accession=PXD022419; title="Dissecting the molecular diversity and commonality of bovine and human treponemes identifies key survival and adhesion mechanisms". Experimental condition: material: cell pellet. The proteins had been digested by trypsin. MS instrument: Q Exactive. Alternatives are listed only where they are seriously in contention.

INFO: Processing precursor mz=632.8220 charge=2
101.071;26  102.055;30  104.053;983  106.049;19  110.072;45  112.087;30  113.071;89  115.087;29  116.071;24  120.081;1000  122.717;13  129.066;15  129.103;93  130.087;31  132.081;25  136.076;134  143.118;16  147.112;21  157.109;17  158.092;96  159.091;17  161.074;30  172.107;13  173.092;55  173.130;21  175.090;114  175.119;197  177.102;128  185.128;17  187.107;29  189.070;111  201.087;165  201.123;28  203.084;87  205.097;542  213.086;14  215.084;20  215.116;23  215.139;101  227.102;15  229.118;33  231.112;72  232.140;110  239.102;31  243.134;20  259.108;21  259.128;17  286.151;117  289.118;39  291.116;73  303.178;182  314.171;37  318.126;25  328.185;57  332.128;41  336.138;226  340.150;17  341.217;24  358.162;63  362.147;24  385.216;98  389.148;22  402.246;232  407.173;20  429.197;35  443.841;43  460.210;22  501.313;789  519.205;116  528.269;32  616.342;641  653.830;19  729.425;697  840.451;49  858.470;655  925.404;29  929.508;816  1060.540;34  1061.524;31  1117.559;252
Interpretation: FGMAEIDVVAGR (very high, 99%)
Monoisotopic mass: 1263.6282 Da | Precursor mass error: +1.0 ppm | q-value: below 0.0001 | Source protein: Tetratricopeptide repeat protein (FUT82_15070, A0A0B7GWD4) | Protein positions: 142-153 | Observed mass: 1263.629 Da | Residues whose order the peaks leave open: none
Fragment ions:
175.119 y1 +R
232.140 y2 +G
303.178 y3 +A
402.246 y4 +V
501.313 y5 +V
616.342 y6 +D
729.425 y7 +I
858.470 y8 +E
929.508 y9 +A
1060.540 y10 +M
1117.559 y11 +G
205.097 b2 +FG
336.138 b3 +M
407.173 b4 +A
157.109 y1-18
158.092 y1-17
215.116 y2-17
286.151 y3-17
385.216 y4-17
840.451 y8-18
318.126 b3-18
177.102 a2
101.071 internal AG-28
129.066 internal AG
161.074 internal GM-28
173.092 internal AE-28
175.090 internal MA-28
189.070 internal GM
201.087 internal AE
201.123 internal ID-28
203.084 internal MA
215.139 internal EI-28
229.118 internal ID
243.134 internal EI
314.171 internal AEI
328.185 internal IDV
332.128 internal MAE
340.150 internal EID-18
358.162 internal EID
389.148 internal GMAE
429.197 internal AEID
102.055 imm E
104.053 imm M
112.087 imm R-17
120.081 imm F